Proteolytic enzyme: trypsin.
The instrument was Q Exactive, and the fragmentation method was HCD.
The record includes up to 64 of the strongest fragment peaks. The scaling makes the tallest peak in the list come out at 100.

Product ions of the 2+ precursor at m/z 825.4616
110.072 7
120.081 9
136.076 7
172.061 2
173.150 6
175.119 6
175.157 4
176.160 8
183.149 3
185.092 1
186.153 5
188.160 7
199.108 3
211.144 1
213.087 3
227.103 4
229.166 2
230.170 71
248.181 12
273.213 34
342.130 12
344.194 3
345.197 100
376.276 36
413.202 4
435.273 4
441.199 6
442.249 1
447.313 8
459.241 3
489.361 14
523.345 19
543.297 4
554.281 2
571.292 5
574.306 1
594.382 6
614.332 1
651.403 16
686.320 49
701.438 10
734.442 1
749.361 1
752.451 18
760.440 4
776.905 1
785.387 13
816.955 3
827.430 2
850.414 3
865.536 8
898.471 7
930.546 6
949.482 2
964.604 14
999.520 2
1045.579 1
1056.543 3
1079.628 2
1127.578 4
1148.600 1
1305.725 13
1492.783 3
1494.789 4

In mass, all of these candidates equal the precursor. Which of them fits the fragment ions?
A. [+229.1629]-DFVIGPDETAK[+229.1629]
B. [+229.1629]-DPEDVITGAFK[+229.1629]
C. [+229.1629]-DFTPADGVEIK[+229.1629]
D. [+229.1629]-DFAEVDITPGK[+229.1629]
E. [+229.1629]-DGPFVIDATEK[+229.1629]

The answer is B.

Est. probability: 99%
Explained peaks: {"Imm-F": 120.081, "int PE-CO": 199.108, "int PE": 227.103, "whole tag": 230.170, "int PED": 342.130, "b1+": 345.197, "y1+": 376.276, "int PEDV": 441.199, "b2+": 442.249, "y2+": 523.345, "a3+": 543.297, "int PEDVI": 554.281, "b3+": 571.292, "y3+": 594.382, "y4+": 651.403, "b4+": 686.320, "y5-H2O+": 734.442, "y5+": 752.451, "b5+": 785.387, "parent-NH3++": 816.955, "y6+": 865.536, "b6+": 898.471, "y7+": 964.604, "b7+": 999.520, "b8+": 1056.543, "y8+": 1079.628, "b9+": 1127.578, "y10+": 1305.725}